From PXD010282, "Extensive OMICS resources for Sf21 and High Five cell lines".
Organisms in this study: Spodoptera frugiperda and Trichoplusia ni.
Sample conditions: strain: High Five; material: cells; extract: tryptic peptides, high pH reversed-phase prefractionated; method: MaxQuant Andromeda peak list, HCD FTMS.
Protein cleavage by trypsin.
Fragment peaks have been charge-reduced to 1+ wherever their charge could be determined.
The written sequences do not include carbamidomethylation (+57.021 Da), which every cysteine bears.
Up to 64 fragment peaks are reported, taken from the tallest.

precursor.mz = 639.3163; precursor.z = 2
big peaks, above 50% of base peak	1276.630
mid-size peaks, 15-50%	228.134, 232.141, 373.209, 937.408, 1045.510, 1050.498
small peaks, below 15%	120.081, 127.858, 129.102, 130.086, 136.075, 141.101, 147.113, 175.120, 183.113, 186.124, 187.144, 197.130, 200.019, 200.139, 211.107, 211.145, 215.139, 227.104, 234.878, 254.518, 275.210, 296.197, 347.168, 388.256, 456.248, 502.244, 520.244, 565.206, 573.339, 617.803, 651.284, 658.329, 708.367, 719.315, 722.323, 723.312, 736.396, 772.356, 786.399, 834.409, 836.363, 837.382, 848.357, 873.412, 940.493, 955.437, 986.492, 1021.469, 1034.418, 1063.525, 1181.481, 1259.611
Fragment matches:
| m/z | ion |
|---|---|
| 147.113 | y1 +K |
| 373.209 | y3 +PE |
| 520.244 | y4 +M(ox) |
| 651.284 | y5 +M |
| 722.323 | y6 +A |
| 836.363 | y7 +N |
| 937.408 | y8 +T |
| 1050.498 | y9 +I |
| 228.134 | b2 +LN |
| 129.102 | y1-H2O |
| 130.086 | y1-NH3 |
| 456.248 | y4-CH4SO |
| 873.412 | y8-CH4SO |
| 986.492 | y9-CH4SO |
| 211.107 | b2-NH3 |
| 200.139 | a2 |
Plausible peptides:
* LNITNAMM(ox)PEK: 95%
PTMs: oxidation on M8; Error: +2.0 ppm; Matched intensity: 34%; Cleavages seen: 8 of 10; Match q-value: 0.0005; Protein: TraB domain-containing protein-like isoform X1 (LOC113502538, A0A7E5WIH9); Organism: Trichoplusia ni; Observed mass: 1276.618 Da